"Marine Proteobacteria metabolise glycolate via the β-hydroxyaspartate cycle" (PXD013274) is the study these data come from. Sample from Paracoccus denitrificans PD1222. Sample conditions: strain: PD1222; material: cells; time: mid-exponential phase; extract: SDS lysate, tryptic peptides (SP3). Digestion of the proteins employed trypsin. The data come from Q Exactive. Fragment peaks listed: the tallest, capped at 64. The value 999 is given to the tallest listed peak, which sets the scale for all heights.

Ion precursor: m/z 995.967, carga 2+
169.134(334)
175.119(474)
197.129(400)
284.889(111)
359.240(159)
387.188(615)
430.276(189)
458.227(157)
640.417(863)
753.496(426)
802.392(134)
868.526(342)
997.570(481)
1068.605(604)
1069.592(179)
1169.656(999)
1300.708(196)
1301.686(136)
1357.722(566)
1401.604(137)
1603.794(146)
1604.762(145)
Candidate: VSDDGC[Carbamidomethyl]GMTAEDLPLALAR - near certain, 99%
PTMs: carbamidomethylation on C6
Molecular formula: C81H135N23O31S2
Calculated monoisotopic mass: 1989.9136 Da
Explained intensity: 68%
Species: Paracoccus denitrificans
Order taken from the database: V1-C6, P14-L15, L17-A18
Assigned peaks:
175.119 → y1
359.240 → y3
430.276 → y4
640.417 → y6
753.496 → y7
868.526 → y8
997.570 → y9
1068.605 → y10
1169.656 → y11
1300.708 → y12
1357.722 → y13